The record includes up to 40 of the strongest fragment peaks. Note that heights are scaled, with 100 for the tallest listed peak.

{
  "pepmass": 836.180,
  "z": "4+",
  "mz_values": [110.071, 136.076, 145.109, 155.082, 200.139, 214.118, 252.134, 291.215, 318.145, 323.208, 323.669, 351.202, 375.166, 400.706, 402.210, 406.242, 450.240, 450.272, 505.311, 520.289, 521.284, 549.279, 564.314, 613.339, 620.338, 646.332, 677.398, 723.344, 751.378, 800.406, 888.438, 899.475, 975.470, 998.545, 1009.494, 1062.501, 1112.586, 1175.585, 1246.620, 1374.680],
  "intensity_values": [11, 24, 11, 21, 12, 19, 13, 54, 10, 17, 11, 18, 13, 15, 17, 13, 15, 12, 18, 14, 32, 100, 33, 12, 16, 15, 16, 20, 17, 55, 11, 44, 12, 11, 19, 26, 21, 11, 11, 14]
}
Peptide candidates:
1) [iTRAQ4plex]-EAGFPPGVVNIVPGYGPTAGAAISSHMDVDK[iTRAQ4plex] (confidence 99%)
Chemical formula: C144[13C]6H233N37[15N]2O45S
Theoretical neutral mass: 3340.7005 Da
Intensity explained: 84%
Ions assigned:
* 291.215 = y1
* 406.242 = y2
* 505.311 = y3
* 620.338 = y4
* 751.378 = y5
* 888.438 = y6
* 975.470 = y7
* 1062.501 = y8
* 1175.585 = y9
* 1246.620 = y10
* 1374.680 = y12
* 1009.494 = y19(2+)
* 402.210 = b3
* 549.279 = b4
* 646.332 = b5
* 800.406 = b7
* 899.475 = b8
* 998.545 = b9
* 1112.586 = b10
* 521.284 = a4
* 155.082 = int PG
* 214.118 = int VN
* 252.134 = int PPG
* 318.145 = int PGY
* 351.202 = int PPGV
* 375.166 = int PGYG
* 450.272 = int PPGVV
* 564.314 = int PPGVVN
* 110.071 = Imm-H
* 136.076 = Imm-Y
* 145.109 = intact tag

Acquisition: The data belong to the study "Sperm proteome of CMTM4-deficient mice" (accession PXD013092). The sample was obtained from Mus musculus. Recorded for this sample: material: sperm; itraq mix: Cmtm4 knockout and wild type. The proteins had been digested by trypsin. MS instrument: Q Exactive.